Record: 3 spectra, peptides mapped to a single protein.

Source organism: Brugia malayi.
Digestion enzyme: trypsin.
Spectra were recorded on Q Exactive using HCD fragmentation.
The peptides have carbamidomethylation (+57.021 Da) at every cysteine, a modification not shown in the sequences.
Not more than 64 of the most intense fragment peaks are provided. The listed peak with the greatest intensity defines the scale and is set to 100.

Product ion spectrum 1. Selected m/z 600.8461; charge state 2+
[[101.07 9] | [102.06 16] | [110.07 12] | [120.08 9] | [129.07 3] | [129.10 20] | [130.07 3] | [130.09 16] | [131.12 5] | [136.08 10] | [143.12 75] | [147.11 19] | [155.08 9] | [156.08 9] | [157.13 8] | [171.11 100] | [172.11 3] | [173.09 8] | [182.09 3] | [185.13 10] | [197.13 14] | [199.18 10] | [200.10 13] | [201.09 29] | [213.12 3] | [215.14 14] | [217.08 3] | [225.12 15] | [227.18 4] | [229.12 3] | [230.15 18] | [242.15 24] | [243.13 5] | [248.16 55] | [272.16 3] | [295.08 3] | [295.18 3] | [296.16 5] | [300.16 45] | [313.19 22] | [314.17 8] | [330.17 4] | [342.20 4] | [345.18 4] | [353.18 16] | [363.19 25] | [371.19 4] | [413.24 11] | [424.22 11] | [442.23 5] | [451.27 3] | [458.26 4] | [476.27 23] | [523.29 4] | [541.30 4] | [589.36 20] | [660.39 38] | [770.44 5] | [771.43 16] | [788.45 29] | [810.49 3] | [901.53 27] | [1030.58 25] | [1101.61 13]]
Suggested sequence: VAELQALLDTK, probability 99%
Peaks accounted for: b2 171.11; a2 143.12; y2 248.16; b3 300.16; y6 660.39; int(AE) 201.09; y7 788.45; y8 901.53; y9 1030.58; y3 363.19; int(LQ) 242.15; y4 476.27; int(LQA) 313.19; y1-H2O 129.10; y5 589.36; y1 147.11; y2-H2O 230.15; int(ELQ-H2O) 353.18; y7-NH3 771.43; imm(E) 102.06; y1-NH3 130.09; int(EL-H2O) 225.12; int(EL-CO) 215.14; y10 1101.61; int(QA) 200.10; b4 413.24; int(AL) 185.13; int(LL-CO) 199.18; imm(Q) 101.07; int(AEL) 314.17; int(AE-CO) 173.09; int(AL-CO) 157.13; y7-H2O 770.44; int(EL) 243.13; int(AEL-H2O) 296.16; int(AELQ) 442.23; int(ELQ) 371.19; b5-H2O 523.29; b5 541.30; y4-H2O 458.26; int(LLD) 342.20; int(LL) 227.18; int(LDT) 330.17; y3-H2O 345.18; int(DT) 217.08; int(QA-CO) 172.11; int(LD) 229.12; a3 272.16; y8²⁺ 451.27

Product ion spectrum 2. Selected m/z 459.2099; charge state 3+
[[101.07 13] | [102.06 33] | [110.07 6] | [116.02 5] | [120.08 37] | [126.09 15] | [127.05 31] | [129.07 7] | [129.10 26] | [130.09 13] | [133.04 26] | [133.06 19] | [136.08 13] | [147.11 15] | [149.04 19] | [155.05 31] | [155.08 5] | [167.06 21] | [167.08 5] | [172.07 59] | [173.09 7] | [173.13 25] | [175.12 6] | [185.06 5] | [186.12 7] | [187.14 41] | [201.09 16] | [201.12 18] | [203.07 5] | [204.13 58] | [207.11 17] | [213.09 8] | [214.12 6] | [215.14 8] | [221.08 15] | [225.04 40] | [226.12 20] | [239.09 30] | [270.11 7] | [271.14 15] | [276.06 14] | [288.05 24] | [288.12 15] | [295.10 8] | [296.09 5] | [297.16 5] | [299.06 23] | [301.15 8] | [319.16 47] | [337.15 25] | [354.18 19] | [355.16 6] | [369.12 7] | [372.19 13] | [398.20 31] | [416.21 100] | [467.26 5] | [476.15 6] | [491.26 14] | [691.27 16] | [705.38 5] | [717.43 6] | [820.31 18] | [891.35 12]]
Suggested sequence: GNVTIAECDPN[Deamidated]GK, probability 99%
Peaks accounted for: y4 416.21; b2 172.07; y2 204.13; y3 319.16; imm(E) 102.06; y4-H2O 398.20; b2-NH3 155.05; y1-H2O 129.10; imm(C(cam)) 133.04; b4-H2O 354.18; y7 820.31; y6 691.27; b3 271.14; y1 147.11; y1-NH3 130.09; b4 372.19; y8 891.35; y3-H2O 301.15; y2-H2O 186.12; int(PN[Deamidated]G) 270.11; int(AECD) 476.15; b4-NH3 355.16; b5-H2O 467.26

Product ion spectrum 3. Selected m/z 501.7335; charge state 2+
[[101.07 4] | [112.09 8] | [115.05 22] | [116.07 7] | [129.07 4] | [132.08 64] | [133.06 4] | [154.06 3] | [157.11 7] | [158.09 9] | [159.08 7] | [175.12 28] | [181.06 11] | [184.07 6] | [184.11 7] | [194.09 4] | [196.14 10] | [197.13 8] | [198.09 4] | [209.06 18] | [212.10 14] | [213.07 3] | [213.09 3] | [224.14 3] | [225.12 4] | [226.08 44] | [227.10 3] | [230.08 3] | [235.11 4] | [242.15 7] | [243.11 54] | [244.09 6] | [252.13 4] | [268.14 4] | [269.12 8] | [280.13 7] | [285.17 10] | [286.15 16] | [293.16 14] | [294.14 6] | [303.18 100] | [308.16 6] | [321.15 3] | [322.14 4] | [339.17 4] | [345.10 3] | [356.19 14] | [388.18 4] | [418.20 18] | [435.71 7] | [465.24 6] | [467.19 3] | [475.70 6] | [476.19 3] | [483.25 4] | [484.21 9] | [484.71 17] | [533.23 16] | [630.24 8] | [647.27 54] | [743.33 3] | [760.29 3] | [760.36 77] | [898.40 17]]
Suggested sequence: NQLNDDQR, probability 99%
Peaks accounted for: y2 303.18; y6 760.36; y5 647.27; b2 243.11; b2-NH3 226.08; y1 175.12; y3 418.20; y2-NH3 286.15; y4 533.23; b3 356.19; y2-H2O 285.17; y1-NH3 158.09; imm(R-NH3) 112.09; y5-NH3 630.24; y7-H2O²⁺ 435.71; int(QL) 242.15; y1-H2O 157.11; int(DQ) 244.09; imm(Q) 101.07; b3-NH3 339.17; int(ND) 230.08; y6-NH3 743.33; int(NDD) 345.10

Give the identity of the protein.
BMA-IFB-1, isoform b (bma-ifb-1, A0A0J9XVJ6).

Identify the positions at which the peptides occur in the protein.
NQLNDDQR (373-380), VAELQALLDTK (404-414), GNVTIAECDPNGK (478-490).

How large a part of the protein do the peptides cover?
The peptides include 32 of the 591 residues of the protein (5%).